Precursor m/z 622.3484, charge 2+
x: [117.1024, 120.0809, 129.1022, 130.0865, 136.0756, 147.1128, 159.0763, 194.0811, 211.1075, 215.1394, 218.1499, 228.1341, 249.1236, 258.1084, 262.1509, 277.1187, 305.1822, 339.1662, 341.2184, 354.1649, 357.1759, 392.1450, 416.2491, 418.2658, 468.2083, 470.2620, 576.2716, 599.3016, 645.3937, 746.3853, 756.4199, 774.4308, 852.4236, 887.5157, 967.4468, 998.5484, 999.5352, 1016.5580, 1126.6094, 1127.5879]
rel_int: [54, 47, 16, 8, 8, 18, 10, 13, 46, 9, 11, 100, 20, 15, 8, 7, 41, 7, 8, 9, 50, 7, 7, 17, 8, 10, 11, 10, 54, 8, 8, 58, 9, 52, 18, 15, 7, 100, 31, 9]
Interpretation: VQELEGGLISAK [confident, 99%]
Mods: none | Elemental formula: C54H94N14O19 | Monoisotopic mass: 1242.6820 Da | Error: +0.2 ppm | Matched intensity: 74% | Backbone bonds with an ion: 8 of 11 | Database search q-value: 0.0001 | Protein: Lamin-B1 isoform X1 (lmnb1, A0AC58GIK1) | Residues: 171-182 | Measured neutral mass: 1242.682 Da | Residues whose order the peaks leave open: V1-Q2, G6-L8
Peak assignments: y(1)-H2O 129.10; y(1)-NH3 130.09; y(1) 147.11; internal SA 159.08; b(2)-NH3 211.11; y(2) 218.15; b(2) 228.13; internal QE 258.11; y(3) 305.18; b(3)-H2O 339.17; internal GGLI 341.22; b(3) 357.18; y(4) 418.27; b(4) 470.26; b(5) 599.30; y(7) 645.39; y(8)-H2O 756.42; y(8) 774.43; y(9) 887.52; y(10)-H2O 998.55; y(10)-NH3 999.54; y(10) 1016.56; y(11)-H2O 1126.61; y(11)-NH3 1127.59

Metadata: Organism(s): Danio rerio. Experimental condition: material: larval heads. Digest: trypsin. Instrument of acquisition: Q Exactive. Processing: isotope clusters collapsed and converted to charge 1; other peaks left as measured.